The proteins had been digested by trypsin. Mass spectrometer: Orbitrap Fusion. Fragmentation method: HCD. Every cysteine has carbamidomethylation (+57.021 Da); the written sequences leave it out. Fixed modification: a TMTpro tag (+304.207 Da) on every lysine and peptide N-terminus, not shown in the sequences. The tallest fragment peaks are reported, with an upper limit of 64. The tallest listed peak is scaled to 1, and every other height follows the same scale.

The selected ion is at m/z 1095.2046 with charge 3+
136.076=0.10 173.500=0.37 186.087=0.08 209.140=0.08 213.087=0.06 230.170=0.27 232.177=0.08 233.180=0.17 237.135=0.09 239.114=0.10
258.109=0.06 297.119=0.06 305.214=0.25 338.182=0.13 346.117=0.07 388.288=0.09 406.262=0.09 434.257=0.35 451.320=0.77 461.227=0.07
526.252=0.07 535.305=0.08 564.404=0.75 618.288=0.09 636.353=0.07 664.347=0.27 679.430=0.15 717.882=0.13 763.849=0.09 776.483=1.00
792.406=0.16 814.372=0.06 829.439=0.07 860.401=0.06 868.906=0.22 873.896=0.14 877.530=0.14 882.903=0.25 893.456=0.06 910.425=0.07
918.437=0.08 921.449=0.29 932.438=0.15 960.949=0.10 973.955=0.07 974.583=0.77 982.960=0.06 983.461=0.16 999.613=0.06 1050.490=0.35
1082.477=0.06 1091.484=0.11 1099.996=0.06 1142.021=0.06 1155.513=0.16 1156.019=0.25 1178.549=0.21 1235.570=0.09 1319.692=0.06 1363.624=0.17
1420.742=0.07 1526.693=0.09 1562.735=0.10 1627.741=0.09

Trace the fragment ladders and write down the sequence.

Precursor m/z 1095.2046 at 3+ works out to 3282.592 Da neutral mass.

y series, reading in from the C-terminus, initial value water plus a proton (19.018):
y1 451.320: +432.302 = K(+304.21)
y2 564.404: +113.084 = L/I
y3 679.430: +115.026 = D
y4 776.483: +97.053 = P
y5 877.530: +101.047 = T
y6 974.583: +97.053 = P
y? 1319.692: +345.109 = a gap that this step does not resolve
y? 1420.742: +101.050 = T
The last y ion falls 1862.86 short of MH+, which corresponds to a gap that this step does not resolve

With a proton (1.007) as the starting point, the b ladder from the N-terminus reads:
b1 434.257: +433.250 = E with the terminal +304.21
b2 535.305: +101.048 = T
b3 664.347: +129.042 = E
b4 792.406: +128.059 = Q
b5 921.449: +129.043 = E
b6 1050.490: +129.041 = E
b7 1178.549: +128.059 = Q
b8 1235.570: +57.021 = G
b9 1363.624: +128.054 = Q
b10 1526.693: +163.069 = Y
b11 1627.741: +101.048 = T

From b 1627.741, y 1420.742 and the neutral mass: 236.12 = a gap that fits H + V (order open)

Combined: ETEQEEQGQYT{236.12}T{345.109}PTPDLK. These steps give only the mass of each gap. L stands for leucine or isoleucine, which have the same mass.

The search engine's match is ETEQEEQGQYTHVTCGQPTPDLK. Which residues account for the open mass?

236.12: HV, 236.127 by calculation
345.109: C[Carbamidomethyl]GQ, 345.111 by calculation
Total: 3282.596 Da calculated, 3282.592 Da from the precursor.

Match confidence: 99%
Marked peaks:
y4 776.483
y6 974.583
y1 451.320
y2 564.404
b6 1050.490
b1 434.257
b5 921.449
b3 664.347
b17^2 iso1 1156.019
b12^2 882.903
cleaved tag 305.214
b7 1178.549
b9 1363.624
b4 792.406
b17^2 1155.513
b13^2 932.438
y3 679.430
b12-18^2 873.896
y5 877.530
internal-THV 338.182
b16^2 1091.484
imm(Y) 136.076
internal-TH 239.114
b8 1235.570
internal-HV 237.135
a1 406.262
b10 1526.693
b11 1627.741
internal-QG 186.087
internal-HV-28 209.140
b2 535.305
y10 1420.742
internal-CGQ 346.117
b14-18^2 973.955
a3 636.353
a5 893.456
internal-PD 213.087
internal-EQ 258.109
b14^2 982.960
y9 1319.692
b16-18^2 1082.477